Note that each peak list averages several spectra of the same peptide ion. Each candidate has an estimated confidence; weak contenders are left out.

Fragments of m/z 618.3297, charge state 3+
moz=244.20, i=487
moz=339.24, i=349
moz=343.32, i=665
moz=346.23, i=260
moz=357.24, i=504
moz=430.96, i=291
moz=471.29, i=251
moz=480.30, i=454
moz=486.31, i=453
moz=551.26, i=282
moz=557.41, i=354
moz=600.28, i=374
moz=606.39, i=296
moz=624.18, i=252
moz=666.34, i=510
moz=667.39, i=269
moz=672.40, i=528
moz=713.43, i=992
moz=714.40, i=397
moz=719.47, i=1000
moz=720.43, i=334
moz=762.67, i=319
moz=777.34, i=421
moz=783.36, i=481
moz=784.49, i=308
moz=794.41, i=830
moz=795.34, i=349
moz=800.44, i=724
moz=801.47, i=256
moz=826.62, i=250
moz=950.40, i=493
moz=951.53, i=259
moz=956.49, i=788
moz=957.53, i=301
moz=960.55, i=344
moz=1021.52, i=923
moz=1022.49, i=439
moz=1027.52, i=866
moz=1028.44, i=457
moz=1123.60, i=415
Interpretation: LDKDQL(+6.02)IAGVQDAFADK
Confidence in the match: high
Chemical formula: C75[13C]6H131N21O28 | Calculated mass: 1851.9674 Da | Share of listed intensity explained: 42% | From protein: FKBP-type peptidyl-prolyl cis-trans isomerase FkpA (fkpA, P45523)
Assignments:
339.24 → b3-H2O
357.24 → b3
480.30 → y4
551.26 → y5
600.28 → b5
666.34 → y6
667.39 → y6 M+1
719.47 → b6
720.43 → b6 M+1
794.41 → y7
795.34 → y7 M+1
950.40 → y9
951.53 → y9 M+1
960.55 → b9
1021.52 → y10
1022.49 → y10 M+1

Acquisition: Source species: Escherichia coli. Fragment ions were generated by HCD. MS2 resolution: low (0.5 m/z tolerance).